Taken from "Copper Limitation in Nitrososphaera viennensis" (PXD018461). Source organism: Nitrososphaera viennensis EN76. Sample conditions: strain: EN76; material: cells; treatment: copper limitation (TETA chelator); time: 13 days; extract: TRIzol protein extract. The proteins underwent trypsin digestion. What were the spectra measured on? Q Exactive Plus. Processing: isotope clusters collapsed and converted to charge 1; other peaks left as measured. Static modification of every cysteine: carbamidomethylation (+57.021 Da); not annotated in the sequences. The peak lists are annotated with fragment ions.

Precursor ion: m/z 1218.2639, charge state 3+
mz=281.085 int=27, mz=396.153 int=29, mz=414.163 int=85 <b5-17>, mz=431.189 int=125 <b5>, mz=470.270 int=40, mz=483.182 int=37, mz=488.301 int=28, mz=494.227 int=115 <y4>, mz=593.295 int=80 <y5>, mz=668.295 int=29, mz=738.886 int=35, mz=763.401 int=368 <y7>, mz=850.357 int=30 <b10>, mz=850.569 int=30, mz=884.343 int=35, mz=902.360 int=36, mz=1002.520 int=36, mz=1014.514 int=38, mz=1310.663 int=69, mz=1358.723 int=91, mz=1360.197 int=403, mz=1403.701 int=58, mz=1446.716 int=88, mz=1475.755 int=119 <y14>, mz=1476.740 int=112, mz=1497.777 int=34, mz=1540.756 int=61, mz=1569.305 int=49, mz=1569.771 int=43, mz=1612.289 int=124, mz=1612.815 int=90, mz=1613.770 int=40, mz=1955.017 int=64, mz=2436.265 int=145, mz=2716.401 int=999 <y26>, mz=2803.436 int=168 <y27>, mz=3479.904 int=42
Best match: STGNASGSTSSPPSVATTNFVVQPGRSSLDGLVSEMK, toss-up